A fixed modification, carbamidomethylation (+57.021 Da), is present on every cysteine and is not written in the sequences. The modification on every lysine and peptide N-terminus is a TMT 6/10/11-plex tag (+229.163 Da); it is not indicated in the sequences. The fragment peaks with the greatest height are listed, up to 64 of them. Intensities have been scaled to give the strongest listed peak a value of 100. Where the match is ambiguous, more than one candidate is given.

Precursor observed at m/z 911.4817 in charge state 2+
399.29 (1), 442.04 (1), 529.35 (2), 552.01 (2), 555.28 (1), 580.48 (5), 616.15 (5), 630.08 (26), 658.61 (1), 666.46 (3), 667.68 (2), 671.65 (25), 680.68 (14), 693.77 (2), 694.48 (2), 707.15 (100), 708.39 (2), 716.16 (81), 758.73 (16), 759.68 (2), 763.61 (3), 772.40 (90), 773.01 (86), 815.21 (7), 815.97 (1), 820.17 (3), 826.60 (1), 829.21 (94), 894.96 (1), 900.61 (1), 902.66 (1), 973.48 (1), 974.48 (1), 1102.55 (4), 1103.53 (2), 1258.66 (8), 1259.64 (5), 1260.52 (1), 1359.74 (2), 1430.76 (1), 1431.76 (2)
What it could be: {"WIHCFEGVTAIIF": "99%"}
Modifications: only the fixed ones
Formula: C85[13C]4H129N18[15N]O20S
Intensity explained: 77%
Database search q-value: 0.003
Neutral mass: 1820.949 Da
Termini: one end was not made by the enzyme
Order not fixed by the main ion series: W1-H3, C4-E6
Matched peaks: b6^2 552.01, b7^2 580.48, b8^2 630.08, b3 666.46, b9-H2O^2 671.65, b9^2 680.68, b10-H2O^2 707.15, b10^2 716.16, b11-H2O^2 763.61, b11^2 772.40, b12-H2O^2 820.17, b12^2 829.21, b6 1102.55, b6 isotope 1103.53, b8 1258.66, b8 isotope 1259.64, b9 1359.74, b10 1430.76

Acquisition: Derived from Homo sapiens. Digestion of the proteins employed trypsin. Spectra were acquired by CID fragmentation; the instrument was Orbitrap Fusion. Fragments were measured at unit resolution, so match them within 0.5 m/z.